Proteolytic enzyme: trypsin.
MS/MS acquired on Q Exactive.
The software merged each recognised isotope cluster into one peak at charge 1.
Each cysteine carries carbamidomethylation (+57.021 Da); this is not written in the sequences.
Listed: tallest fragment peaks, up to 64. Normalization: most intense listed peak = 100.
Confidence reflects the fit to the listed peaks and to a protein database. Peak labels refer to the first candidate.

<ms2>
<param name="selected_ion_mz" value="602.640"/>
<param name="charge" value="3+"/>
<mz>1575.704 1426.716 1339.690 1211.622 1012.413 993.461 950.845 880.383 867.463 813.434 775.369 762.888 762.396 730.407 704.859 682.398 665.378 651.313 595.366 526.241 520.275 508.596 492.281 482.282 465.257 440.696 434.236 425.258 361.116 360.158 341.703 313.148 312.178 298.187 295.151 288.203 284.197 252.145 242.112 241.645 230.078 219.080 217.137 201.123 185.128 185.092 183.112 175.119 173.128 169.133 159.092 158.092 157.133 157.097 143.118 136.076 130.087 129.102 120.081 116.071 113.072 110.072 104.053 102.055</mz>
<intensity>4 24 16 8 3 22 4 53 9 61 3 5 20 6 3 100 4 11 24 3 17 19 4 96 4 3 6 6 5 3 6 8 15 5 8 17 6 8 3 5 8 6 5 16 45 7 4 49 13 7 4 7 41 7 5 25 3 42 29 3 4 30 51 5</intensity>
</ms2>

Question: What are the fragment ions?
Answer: 175.119 y1 +R, 312.178 y2 +H, 425.258 y3 +I, 482.282 y4 +G, 241.645 y4(2+), 595.366 y5 +L, 298.187 y5(2+), 682.398 y6 +S, 341.703 y6(2+), 813.434 y7 +M, 520.275 b4, 651.313 b5 +M, 880.383 b7 +ND, 440.696 b7(2+), 993.461 b8 +L, 158.092 y1-17, 295.151 y2-17, 465.257 y4-17, 665.378 y6-17, 492.281 a4, 173.128 internal SL-28, 183.112 internal SL-18, 201.123 internal SL, 219.080 internal MS, 230.078 internal ND, 284.197 internal LGI, 360.158 internal DIM, 361.116 internal MND, 104.053 immonium M, 110.072 immonium H, 136.076 immonium Y

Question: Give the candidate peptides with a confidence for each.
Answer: KYDIMNDLMSLGIHR
Certainty: 0.99
Other candidates: none found

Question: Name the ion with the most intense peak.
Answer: m/z 682.398 is due to y6, that is, the last 6 residues (SLGIHR), charge 1+.

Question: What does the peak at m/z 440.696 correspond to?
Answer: m/z 440.696 is assigned as b7(2+), that is, the first 7 residues (KYDIMND), charge 2+.

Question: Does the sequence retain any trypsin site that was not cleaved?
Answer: 1 missed, following K1.

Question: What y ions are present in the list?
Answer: y1, y2, y3, y4, y5, y6 and y7.